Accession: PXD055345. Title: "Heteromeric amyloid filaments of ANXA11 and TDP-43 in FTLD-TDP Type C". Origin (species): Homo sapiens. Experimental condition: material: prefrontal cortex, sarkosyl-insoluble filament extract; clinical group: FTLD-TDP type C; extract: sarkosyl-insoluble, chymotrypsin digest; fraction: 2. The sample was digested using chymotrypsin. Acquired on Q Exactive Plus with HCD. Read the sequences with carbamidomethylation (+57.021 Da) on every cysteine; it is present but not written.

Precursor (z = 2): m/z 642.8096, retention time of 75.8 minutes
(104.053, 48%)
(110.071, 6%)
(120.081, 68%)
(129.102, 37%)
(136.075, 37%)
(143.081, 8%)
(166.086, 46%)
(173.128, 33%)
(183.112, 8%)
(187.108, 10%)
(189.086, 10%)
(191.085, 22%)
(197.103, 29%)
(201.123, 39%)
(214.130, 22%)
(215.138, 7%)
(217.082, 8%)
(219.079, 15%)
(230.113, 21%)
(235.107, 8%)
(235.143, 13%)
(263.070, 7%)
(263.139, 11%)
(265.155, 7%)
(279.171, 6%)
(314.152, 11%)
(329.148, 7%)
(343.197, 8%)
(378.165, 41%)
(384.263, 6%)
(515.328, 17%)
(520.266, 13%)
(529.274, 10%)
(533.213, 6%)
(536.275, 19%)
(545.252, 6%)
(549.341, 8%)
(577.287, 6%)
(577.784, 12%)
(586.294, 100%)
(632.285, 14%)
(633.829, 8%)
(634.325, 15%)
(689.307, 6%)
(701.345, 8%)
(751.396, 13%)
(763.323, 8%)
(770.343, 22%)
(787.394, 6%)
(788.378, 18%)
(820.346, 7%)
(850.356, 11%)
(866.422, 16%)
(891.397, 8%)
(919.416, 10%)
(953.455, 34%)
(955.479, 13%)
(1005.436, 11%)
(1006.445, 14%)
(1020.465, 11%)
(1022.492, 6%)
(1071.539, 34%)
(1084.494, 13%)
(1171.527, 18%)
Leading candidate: ISMSDSDKVGVF
Estimated confidence: near certain
Modified residues: none; Formula: C55H89N13O20S; Calculated monoisotopic mass: 1283.6068 Da; Precursor mass error: -1.6 ppm; Intensity explained: 34%; Bond coverage: 8 of 11; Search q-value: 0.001; Species: Homo sapiens
What each peak is: {"immonium M": 104.053, "immonium F": 120.081, "y1": 166.086, "a2": 173.128, "b2-H2O": 183.112, "b2": 201.123, "y2": 265.155, "b3-H2O": 314.152, "internal DKV": 343.197, "y5": 549.341, "y7": 751.396, "y8": 866.422, "y9": 953.455, "b10": 1020.465, "y10": 1084.494, "y11": 1171.527}